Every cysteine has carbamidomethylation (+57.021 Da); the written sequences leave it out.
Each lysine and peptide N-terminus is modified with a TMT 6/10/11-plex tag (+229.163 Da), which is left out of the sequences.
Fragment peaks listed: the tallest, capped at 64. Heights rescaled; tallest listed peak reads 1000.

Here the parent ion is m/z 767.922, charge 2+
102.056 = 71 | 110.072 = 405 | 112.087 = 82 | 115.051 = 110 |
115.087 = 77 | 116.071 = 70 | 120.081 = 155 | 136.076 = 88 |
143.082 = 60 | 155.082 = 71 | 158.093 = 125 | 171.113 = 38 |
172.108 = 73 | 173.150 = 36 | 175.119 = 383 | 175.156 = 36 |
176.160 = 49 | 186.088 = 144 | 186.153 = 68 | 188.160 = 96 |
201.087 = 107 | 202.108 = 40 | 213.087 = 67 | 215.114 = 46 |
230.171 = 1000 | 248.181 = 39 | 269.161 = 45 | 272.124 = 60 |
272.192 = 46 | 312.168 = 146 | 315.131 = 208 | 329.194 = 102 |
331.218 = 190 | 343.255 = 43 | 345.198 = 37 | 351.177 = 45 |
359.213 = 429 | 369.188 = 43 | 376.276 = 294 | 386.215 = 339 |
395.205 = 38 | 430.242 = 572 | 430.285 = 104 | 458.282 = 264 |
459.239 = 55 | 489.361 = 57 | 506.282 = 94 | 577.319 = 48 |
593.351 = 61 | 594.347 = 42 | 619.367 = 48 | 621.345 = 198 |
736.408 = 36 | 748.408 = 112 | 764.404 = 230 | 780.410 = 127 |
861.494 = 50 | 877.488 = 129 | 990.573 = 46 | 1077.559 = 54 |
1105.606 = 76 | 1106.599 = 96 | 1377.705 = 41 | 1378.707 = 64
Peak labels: 175.119 y1+, 329.194 y3+, 430.242 y4+, 1077.559 y9+, 359.213 b1+, 458.282 b2+, 621.345 b3+, 764.404 b4+, 877.488 b5+, 990.573 b6+, 1105.606 b7+, 158.093 y1-NH3+, 215.114 y2-NH3+, 312.168 y3-NH3+, 331.218 a1+, 430.285 a2+, 593.351 a3+, 736.408 a4+, 155.082 internal-PG, 102.056 imm E, 112.087 imm R-NH3, 136.076 imm Y, 230.171 whole tag
Putative IDs:
  EVYE[+14.0157]LLDTPGR [highly likely]
Modifications: methylation on E4
Explained intensity: 55%
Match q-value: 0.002
Precursor neutral mass: 1533.829 Da

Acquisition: Organism(s): Mus musculus. Experimental condition: strain: C57BL/6 background; material: tibialis anterior muscle; health: mixed: healthy and Duchenne muscular dystrophy models; time: 16 weeks of age; multiplexed genotypes: wild type, mdx, mdx52 (3 mice each); fraction: IEF fraction 33. Digestion: trypsin. Fragmentation: HCD; instrument: Q Exactive.